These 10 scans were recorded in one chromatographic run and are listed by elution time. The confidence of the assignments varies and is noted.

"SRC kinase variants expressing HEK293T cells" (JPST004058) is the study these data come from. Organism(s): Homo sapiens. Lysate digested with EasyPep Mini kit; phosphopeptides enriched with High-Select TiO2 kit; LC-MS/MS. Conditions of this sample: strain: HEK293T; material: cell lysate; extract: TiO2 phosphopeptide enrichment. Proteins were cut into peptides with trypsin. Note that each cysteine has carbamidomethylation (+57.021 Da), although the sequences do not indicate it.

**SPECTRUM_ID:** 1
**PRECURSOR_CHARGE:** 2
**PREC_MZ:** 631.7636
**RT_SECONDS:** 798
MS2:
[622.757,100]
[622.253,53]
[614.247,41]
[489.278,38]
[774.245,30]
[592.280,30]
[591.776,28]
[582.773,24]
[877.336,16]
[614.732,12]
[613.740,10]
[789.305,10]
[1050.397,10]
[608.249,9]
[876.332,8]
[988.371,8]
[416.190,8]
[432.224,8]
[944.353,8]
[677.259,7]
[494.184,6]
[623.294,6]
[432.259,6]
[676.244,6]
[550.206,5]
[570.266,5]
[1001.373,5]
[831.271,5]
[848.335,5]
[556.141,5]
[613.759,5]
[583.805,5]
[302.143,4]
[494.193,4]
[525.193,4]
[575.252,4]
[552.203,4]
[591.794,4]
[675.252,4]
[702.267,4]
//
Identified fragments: 432.259 = y4, 489.278 = y5 +G, 416.190 = b4, 774.245 = b6 +Y[Phospho]D, 831.271 = b7 +G, 944.353 = b8 +I, 1001.373 = b9 +G, 302.143 = y3-NH3, 582.773 = prec-H3PO4^2, 622.757 = prec-H2O^2
Putative peptide: GRSDY[Phospho]DGIGSR
Reliability: 99%
Next best: none found
Precursor mass error: +3.0 ppm; Bond coverage: 5 of 10; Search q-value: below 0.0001; Order not shown by the fragments: G1-D4, Y5-D6, S10-R11

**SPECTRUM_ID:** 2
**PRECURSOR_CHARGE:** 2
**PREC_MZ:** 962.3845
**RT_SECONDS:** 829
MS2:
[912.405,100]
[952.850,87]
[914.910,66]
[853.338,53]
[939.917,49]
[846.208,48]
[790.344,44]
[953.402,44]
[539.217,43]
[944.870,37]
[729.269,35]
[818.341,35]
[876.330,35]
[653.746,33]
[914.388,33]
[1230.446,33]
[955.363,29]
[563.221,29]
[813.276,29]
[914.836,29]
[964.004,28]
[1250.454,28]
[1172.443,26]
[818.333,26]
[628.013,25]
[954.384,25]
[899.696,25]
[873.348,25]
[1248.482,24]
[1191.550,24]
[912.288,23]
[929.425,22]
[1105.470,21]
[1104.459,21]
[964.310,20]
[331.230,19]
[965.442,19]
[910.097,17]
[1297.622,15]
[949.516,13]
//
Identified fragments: 876.330 = y8, 1248.482 = y14, 563.221 = b5, 790.344 = b8 +LGG, 1105.470 = b13, 1230.446 = y14-H2O
Putative peptide: [Gln->pyro-Glu]-QHGEQLGGGGSGGGGY[Phospho]NNSK
Reliability: 80%
Next best: [Gln->pyro-Glu]-QHGEQLGGGGSGGGGYNNS[Phospho]K - 10%

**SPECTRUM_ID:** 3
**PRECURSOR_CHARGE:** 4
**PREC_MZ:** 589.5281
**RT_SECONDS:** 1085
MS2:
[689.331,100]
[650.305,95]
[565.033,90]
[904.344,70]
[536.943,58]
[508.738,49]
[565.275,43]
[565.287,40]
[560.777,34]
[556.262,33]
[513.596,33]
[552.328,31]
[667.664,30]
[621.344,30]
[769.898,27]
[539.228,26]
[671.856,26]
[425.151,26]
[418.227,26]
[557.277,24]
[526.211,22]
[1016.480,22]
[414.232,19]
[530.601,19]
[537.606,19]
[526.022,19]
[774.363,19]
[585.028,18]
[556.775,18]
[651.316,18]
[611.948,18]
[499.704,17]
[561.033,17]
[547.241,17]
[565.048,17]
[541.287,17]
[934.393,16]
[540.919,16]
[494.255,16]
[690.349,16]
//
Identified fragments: 689.331 = y6, 1016.480 = y9 +PTE, 508.738 = y9^2, 769.898 = y14^2, 513.596 = y14^3, 425.151 = b3 +TRS[Phospho], 650.305 = b5 +PK, 556.262 = b14^3, 414.232 = y4-H2O, 552.328 = b5-H3PO4, 557.277 = b10-H3PO4^2, 565.033 = prec-H3PO4^4, 585.028 = prec-H2O^4, 565.287 = prec-H3PO4^4 isotope
Putative peptide: TRS[Phospho]PKS[Phospho]PTPVKPTEPCTPSK
Reliability: 55%
Next best: TRS[Phospho]PKSPT[Phospho]PVKPTEPCTPSK - 15%; T[Phospho]RSPKS[Phospho]PTPVKPTEPCTPSK - 10%; other - 20%

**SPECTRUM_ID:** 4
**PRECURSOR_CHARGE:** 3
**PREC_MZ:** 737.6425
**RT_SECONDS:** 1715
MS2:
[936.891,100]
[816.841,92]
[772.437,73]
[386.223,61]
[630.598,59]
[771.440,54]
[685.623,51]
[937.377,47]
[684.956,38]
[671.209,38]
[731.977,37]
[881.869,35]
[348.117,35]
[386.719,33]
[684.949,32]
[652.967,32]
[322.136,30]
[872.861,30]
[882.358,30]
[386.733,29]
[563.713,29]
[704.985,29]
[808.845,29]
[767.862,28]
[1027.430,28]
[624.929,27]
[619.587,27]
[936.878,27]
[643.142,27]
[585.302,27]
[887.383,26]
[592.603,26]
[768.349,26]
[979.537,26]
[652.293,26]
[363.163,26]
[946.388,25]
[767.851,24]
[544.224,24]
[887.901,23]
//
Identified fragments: 771.440 = y6, 386.223 = y6^2, 816.841 = y13^2, 630.598 = y15^3 +QE, 684.956 = y16^3 +Y, 322.136 = b3 +SAY, 585.302 = y10-H3PO4^2, 767.851 = y13-H3PO4^2, 872.861 = y14-NH3^2, 936.878 = y15-NH3^2, 704.985 = prec-H3PO4^3, 731.977 = prec-NH3^3, 768.349 = y13-H3PO4^2 isotope, 937.377 = y15-NH3^2 isotope
Putative peptide: SAYQEYDSDS[Phospho]DVPEELKR
Reliability: 40%
Next best: SAYQEYDS[Phospho]DSDVPEELKR - 10%; SAYQEY[Phospho]DSDSDVPEELKR - 10%; other - 40%

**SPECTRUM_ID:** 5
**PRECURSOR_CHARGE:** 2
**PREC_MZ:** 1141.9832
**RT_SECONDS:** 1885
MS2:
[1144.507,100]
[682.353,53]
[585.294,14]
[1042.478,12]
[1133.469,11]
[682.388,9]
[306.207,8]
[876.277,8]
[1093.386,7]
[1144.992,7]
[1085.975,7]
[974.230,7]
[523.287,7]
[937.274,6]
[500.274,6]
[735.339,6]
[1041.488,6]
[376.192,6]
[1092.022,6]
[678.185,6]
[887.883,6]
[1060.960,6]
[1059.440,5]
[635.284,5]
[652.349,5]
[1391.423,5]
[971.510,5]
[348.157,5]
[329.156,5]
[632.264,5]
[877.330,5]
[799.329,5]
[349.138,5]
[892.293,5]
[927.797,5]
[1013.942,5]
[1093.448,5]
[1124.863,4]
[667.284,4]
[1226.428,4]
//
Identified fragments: 585.294 = y5, 682.353 = y6 +P, 1041.488 = y9 +ACQ, 632.264 = b6-H2O, 876.277 = b7-NH3, 1133.469 = prec-NH3^2
Putative peptide: YNSLDGY[Phospho]YSVACQPPSEPR
Reliability: 30%
Next best: YNSLDGYY[Phospho]SVACQPPSEPR - 15%; YNSLDGYYS[Phospho]VACQPPSEPR - 10%; other - 45%

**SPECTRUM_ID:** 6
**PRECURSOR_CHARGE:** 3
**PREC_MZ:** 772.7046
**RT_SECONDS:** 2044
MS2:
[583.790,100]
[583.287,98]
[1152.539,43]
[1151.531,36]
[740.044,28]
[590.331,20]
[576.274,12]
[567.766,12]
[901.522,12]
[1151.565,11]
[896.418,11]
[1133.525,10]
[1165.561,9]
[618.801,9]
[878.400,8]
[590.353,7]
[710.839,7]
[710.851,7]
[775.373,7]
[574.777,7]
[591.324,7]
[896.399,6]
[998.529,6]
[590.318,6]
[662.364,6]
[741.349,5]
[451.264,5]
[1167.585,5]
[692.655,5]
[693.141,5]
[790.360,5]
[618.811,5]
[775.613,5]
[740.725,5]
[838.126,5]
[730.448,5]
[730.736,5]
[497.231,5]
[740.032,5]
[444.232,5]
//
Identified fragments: 590.331 = y5, 901.522 = y8 +PTL, 451.264 = y8^2, 1165.561 = y10 +PS[Phospho], 583.287 = y10^2, 618.801 = y11^2 +A, 710.851 = y13^2 +PS, 775.373 = y14^2 +E, 896.418 = b8, 497.231 = b9^2 +P, 1151.531 = b11 +SA, 576.274 = b11^2, 574.777 = y10-NH3^2, 878.400 = b8-H2O, 1133.525 = b11-H2O, 567.766 = b11-NH3^2, 740.044 = prec-H3PO4^3, 583.790 = y10^2 isotope, 1152.539 = b11 isotope
Putative peptide: EASRPPEEPSAPS[Phospho]PTLPAQFK
Reliability: 85%
Next best: other - 15%
Precursor mass error: +3.7 ppm; Bond coverage: 7 of 20; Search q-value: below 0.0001; Order not shown by the fragments: E1-E7, P12-S13, P14-L16, P17-K21

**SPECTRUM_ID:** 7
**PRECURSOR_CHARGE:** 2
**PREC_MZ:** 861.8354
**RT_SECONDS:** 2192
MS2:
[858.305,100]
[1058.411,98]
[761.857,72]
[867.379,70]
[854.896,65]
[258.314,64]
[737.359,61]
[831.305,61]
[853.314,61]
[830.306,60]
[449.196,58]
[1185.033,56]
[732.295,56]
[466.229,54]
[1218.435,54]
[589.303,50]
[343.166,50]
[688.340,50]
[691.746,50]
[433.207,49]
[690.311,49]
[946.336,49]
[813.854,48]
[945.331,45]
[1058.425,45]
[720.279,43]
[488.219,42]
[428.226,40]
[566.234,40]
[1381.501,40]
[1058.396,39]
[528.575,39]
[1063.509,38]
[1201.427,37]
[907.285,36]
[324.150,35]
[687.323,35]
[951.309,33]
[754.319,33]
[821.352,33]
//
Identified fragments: 858.305 = b7, 945.331 = b8 +S, 1058.411 = b9 +L, 853.314 = prec-NH3^2, 946.336 = b8 isotope
Putative peptide: [Acetyl]-ETSSMLS[Phospho]SLNDECK
Reliability: 30%
Next best: [Acetyl]-ETSSMLSS[Phospho]LNDECK - 20%; [Acetyl]-ETSS[Phospho]MLSSLNDECK - 10%; other - 40%

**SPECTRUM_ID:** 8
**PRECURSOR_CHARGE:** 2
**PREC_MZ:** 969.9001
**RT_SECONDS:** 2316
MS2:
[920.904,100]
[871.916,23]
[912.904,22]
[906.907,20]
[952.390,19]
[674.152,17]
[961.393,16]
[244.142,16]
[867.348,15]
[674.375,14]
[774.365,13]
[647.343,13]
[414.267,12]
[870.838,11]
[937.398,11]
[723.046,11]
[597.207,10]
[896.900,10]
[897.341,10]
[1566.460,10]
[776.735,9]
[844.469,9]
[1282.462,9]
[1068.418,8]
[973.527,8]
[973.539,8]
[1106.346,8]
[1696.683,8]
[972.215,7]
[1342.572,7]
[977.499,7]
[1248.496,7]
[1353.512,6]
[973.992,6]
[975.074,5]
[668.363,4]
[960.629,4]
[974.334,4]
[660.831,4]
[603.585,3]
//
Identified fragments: 674.375 = y6, 844.469 = y8 +GI, 973.527 = y9 +E, 1342.572 = y12 +SS[Phospho]D, 244.142 = b2 +RS, 597.207 = b4 +S[Phospho]W, 1353.512 = b12-H3PO4, 920.904 = prec-H3PO4^2, 961.393 = prec-NH3^2
Putative peptide: RSS[Phospho]WSS[Phospho]DEGIGEVLEK
Reliability: 25%
Next best: RS[Phospho]SWSS[Phospho]DEGIGEVLEK - 20%; RSS[Phospho]WS[Phospho]SDEGIGEVLEK - 20%; RS[Phospho]SWS[Phospho]SDEGIGEVLEK - 15%; other - 20%

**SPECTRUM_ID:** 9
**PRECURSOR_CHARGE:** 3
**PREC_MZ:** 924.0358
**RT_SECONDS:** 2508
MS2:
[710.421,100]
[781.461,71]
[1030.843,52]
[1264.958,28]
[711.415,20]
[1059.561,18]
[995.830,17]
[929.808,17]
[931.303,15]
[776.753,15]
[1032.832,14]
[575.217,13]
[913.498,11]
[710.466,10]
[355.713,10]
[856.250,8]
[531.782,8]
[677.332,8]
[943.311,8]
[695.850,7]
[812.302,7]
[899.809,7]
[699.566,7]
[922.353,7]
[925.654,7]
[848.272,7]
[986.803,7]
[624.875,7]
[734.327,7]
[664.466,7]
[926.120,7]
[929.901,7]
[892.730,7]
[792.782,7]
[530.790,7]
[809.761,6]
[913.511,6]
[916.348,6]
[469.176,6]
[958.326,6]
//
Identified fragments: 710.421 = y8, 355.713 = y8^2, 781.461 = y9 +A, 1059.561 = y11 +FM, 929.808 = b15^2, 1030.843 = b17^2 +MA, 986.803 = b16-NH3^2
Putative peptide: EDDSKDNDSESDY[Phospho]MFMAPGAGAIPK
Reliability: 50%
Next best: other - 50%

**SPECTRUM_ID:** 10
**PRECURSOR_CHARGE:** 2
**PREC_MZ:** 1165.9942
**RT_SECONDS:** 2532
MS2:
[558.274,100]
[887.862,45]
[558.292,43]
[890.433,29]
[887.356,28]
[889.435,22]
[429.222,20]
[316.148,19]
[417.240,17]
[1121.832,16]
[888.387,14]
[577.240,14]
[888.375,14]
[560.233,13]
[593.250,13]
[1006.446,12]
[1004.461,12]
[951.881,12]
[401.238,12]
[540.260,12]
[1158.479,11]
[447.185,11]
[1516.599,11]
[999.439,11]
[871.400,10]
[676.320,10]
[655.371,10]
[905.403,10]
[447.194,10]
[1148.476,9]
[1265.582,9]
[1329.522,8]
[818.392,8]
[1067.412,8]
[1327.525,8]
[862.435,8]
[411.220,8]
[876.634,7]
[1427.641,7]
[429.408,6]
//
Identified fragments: 417.240 = y3 +IER, 1067.412 = y7, 1327.525 = y9 +PY, 887.356 = y13^2, 951.881 = y14^2 +E, 316.148 = b3 +DTV, 558.274 = b5 +LE, 818.392 = b7 +PY, 889.435 = b8 +A, 1004.461 = b9 +D, 1427.641 = b12 +PYY, 411.220 = b4-H2O, 540.260 = b5-H2O, 447.185 = internal PYAD, 887.862 = y13^2 isotope
Putative peptide: DTVLEPYADPYYDY[Phospho]EIER
Reliability: 65%
Next best: DTVLEPYADPYY[Phospho]DYEIER - 35%